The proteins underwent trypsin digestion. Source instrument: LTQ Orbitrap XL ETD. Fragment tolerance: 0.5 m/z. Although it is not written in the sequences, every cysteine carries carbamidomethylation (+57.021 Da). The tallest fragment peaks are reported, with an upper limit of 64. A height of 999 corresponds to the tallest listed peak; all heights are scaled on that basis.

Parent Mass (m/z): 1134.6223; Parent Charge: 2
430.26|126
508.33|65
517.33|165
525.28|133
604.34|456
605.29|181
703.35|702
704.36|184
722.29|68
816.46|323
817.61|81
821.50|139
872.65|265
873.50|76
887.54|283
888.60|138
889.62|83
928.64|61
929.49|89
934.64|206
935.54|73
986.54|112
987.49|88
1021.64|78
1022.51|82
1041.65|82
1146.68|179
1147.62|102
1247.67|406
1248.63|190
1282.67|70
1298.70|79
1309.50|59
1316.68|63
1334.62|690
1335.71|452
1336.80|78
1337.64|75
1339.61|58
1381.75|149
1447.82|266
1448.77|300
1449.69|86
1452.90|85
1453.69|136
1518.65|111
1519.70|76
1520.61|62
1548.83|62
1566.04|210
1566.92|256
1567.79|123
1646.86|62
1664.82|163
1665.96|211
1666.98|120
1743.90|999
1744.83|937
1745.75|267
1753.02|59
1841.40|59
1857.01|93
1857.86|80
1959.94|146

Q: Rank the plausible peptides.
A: {"LVAQLPQALSTCVAIVSSPSAR": "99%"}

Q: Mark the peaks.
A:
m/z 430.26: y4
m/z 508.33: b5-NH3
m/z 517.33: y5
m/z 525.28: b5
m/z 604.34: y6
m/z 605.29: y6 isotope
m/z 703.35: y7
m/z 704.36: y7 isotope
m/z 816.46: y8
m/z 817.61: y8 isotope
m/z 821.50: b8
m/z 872.65: y17^2+
m/z 887.54: y9
m/z 888.60: y9 isotope
m/z 929.49: y18^2+
m/z 934.64: b9
m/z 935.54: b9 isotope
m/z 986.54: y10
m/z 987.49: y10 isotope
m/z 1021.64: b10
m/z 1146.68: y11
m/z 1147.62: y11 isotope
m/z 1247.67: y12
m/z 1248.63: y12 isotope
m/z 1282.67: b12
m/z 1316.68: y13-H2O
m/z 1334.62: y13
m/z 1335.71: y13 isotope
m/z 1381.75: b13
m/z 1447.82: y14
m/z 1448.77: y14 isotope
m/z 1452.90: b14
m/z 1548.83: b15-NH3
m/z 1566.04: b15
m/z 1566.92: b15 isotope
m/z 1664.82: b16
m/z 1743.90: y17
m/z 1744.83: y17 isotope
m/z 1857.01: y18
m/z 1857.86: y18 isotope

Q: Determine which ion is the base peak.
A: At m/z 1743.90: y17, corresponding to the last 17 residues (PQALSTCVAIVSSPSAR), charge 1+.

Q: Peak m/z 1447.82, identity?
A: m/z 1447.82 = y14; the last 14 residues (LSTCVAIVSSPSAR), charge 1+.